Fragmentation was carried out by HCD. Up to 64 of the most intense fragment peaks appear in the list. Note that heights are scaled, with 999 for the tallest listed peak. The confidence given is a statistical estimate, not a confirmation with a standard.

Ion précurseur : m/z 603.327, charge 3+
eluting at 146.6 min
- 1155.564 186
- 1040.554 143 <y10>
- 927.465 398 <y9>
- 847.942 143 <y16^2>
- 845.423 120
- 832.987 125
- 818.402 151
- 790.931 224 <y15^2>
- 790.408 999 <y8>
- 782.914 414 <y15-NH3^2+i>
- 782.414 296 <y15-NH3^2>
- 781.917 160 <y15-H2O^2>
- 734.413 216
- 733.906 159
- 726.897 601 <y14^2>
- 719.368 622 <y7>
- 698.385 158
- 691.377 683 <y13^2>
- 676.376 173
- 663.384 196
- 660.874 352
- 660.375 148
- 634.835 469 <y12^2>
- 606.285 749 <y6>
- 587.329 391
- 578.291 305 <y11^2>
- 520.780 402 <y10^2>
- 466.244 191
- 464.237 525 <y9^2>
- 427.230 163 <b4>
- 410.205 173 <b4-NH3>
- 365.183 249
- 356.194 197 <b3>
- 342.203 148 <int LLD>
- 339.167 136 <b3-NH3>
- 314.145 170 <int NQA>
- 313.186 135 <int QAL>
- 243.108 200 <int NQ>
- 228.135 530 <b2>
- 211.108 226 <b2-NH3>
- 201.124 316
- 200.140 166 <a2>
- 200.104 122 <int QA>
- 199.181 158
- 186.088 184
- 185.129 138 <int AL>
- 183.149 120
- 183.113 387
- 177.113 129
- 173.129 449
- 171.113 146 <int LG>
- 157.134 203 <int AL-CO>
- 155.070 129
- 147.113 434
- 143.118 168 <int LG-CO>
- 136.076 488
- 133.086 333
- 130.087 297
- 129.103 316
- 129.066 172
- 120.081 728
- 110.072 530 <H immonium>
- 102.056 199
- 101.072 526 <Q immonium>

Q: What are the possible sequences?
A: LNQALLDLHALGSARTD (confident)

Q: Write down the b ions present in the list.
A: b2, b3 and b4.